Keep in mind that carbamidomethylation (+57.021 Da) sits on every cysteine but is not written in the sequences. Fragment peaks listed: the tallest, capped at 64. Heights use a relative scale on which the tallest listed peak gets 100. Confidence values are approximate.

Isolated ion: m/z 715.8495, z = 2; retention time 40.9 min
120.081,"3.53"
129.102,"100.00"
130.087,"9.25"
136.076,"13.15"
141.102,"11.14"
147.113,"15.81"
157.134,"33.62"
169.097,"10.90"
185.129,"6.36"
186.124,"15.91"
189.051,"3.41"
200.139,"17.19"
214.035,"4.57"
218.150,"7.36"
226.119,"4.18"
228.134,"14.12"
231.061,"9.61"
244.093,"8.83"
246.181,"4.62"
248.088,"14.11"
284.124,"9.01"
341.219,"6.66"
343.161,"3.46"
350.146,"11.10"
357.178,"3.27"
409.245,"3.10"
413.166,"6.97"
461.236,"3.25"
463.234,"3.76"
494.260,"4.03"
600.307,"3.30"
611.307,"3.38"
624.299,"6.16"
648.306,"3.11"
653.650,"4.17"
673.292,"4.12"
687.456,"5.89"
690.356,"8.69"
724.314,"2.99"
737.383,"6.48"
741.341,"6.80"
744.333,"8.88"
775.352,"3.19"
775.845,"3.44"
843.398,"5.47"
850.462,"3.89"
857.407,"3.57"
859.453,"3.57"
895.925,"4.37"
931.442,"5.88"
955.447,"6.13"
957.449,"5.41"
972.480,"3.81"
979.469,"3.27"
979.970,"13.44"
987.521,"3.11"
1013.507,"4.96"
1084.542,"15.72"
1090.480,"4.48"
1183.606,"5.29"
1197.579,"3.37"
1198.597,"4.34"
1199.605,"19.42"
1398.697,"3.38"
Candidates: {"NLLPHDPPEAVND": "high, 99%"}
Elemental formula: C62H95N17O22; Calculated monoisotopic mass: 1429.6838 Da; Mass error: +0.5 ppm; Explained intensity: 20%; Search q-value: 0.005; Cleavage: one end was not made by the enzyme; Residues the ladder does not order: N1-L2, P4-D6, P7-E9, N12-D13
Peaks accounted for:
mz,ion
248.088,y2
741.341,y7
1090.480,y10
228.134,b2
341.219,b3
690.356,b6
1013.507,b9
1084.542,b10
1183.606,b11
231.061,y2-NH3
724.314,y7-NH3
200.139,a2

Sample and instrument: Protease: trypsin. Instrument: Orbitrap Exploris 480; fragmentation: HCD.